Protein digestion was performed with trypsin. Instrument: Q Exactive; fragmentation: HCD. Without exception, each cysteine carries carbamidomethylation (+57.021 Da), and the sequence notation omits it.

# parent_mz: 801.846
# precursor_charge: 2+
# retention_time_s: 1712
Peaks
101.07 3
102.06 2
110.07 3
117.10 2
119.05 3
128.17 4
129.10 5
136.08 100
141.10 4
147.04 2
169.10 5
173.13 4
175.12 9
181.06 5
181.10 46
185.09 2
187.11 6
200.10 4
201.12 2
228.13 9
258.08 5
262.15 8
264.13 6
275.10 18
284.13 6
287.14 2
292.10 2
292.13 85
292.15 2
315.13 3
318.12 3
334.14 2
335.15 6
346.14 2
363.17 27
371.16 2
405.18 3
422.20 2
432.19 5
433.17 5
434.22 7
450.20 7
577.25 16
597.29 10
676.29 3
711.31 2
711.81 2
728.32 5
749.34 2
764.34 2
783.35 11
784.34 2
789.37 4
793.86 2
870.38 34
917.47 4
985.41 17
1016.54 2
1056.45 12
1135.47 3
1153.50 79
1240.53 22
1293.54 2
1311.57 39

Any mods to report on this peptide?
Modifications to report: none.

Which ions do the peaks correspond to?
175.12 = y1 +R, 335.15 = y2 +C, 434.22 = y3 +V, 597.29 = y4 +Y, 783.35 = y6 +GE, 870.38 = y7 +S, 985.41 = y8 +D, 1056.45 = y9 +A, 1153.50 = y10 +P, 577.25 = y10++, 1240.53 = y11 +S, 1311.57 = y12 +A, 292.13 = b2 +YQ, 363.17 = b3 +A, 450.20 = b4 +S, 318.12 = y2-NH3, 711.31 = y13-H2O++, 275.10 = b2-NH3, 346.14 = b3-NH3, 432.19 = b4-H2O, 433.17 = b4-NH3, 264.13 = a2, 422.20 = a4, 141.10 = int(PA-CO), 169.10 = int(PA), 185.09 = int(SP), 200.10 = int(QA), 284.13 = int(PAD), 287.14 = int(QAS), 371.16 = int(SPAD), 101.07 = imm. Q, 102.06 = imm. E, 136.08 = imm. Y, 711.81 = y13-H2O++ iso1

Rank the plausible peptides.
YQASPADSGEYVCR
Certainty: 99%

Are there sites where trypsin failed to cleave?
The peptide contains none.

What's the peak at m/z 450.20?
It is b4 at m/z 450.20: the first 4 residues (YQAS), charge 1+.

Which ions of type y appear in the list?
y1, y2, y3, y4, y6, y7, y8, y9, y10, y11 and y12.

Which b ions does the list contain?
b2, b3 and b4.